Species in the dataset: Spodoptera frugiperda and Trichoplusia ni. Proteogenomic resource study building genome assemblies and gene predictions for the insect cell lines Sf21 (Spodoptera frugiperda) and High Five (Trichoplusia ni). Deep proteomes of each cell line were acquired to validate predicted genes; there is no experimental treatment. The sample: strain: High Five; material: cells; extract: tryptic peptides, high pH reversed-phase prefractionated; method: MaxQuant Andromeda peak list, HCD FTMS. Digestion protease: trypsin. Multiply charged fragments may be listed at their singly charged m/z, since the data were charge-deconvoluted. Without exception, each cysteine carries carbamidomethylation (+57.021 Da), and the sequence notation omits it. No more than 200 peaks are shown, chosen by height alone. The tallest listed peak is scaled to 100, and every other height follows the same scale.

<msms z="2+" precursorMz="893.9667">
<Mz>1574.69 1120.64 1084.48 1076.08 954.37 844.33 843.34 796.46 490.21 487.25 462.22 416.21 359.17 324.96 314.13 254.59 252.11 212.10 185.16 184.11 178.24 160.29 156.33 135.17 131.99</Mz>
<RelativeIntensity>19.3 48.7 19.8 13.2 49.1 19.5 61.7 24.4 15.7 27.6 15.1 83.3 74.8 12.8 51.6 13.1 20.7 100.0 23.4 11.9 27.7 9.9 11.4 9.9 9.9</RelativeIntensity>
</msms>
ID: (pyro)-QLEPTDPNLPVLAPGDK
How sure: 90%
Lower-ranked matches: -
Mods: cyclisation to pyroglutamate on the N-terminus; Molecular formula: C80H127N19O27; Calculated monoisotopic mass: 1785.9149 Da; Error: +2.2 ppm; Intensity explained: 30%; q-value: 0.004; Source protein: Uncharacterized protein LOC113505325 (LOC113505325, A0A7E5WSJ9); Organism: Trichoplusia ni; Order taken from the database: Q1-D6, P7-L9, P10-L12, P14-K17
Ions assigned: 416.21 [y4] | 487.25 [y5] | 796.46 [y8] | 1120.64 [y11] | 314.13 [int. PTD]